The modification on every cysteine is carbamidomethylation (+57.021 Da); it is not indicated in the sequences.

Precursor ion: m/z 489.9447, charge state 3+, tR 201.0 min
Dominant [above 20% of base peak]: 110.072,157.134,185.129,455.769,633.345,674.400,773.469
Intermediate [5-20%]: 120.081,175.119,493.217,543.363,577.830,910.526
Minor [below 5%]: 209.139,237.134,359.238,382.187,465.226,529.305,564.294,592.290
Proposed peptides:
#1 AIEPFHVMALLAR, 99%
Modified residues: none
Precursor error: +3.7 ppm
Cleavages seen: 9 of 12
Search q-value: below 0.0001
Protein match: Aminotransferase (PP_4692, Q88DX6)
Measured neutral mass: 1466.812 Da
Residues whose order the peaks leave open: A1-I2, A9-L10, L11-A12
Peak annotations: 110.072 -> imm H; 120.081 -> imm F; 157.134 -> a2; 175.119 -> y1; 185.129 -> b2; 209.139 -> int HV-CO; 237.134 -> int HV; 359.238 -> y3; 382.187 -> int PFH; 455.769 -> y8^2; 529.305 -> y9^2; 543.363 -> y5; 577.830 -> y10^2; 633.345 -> y11-H2O^2; 674.400 -> y6; 773.469 -> y7; 910.526 -> y8

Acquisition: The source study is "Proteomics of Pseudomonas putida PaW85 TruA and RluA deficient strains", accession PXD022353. The sample originates from Pseudomonas putida KT2440. Recorded for this sample: strain: PaW85 (KT2440 isogenic); material: whole cells; genotype: wild type; medium: M9 glucose + casamino acids; time: mid-log phase. The proteins underwent trypsin digestion. The instrument was LTQ Orbitrap XL.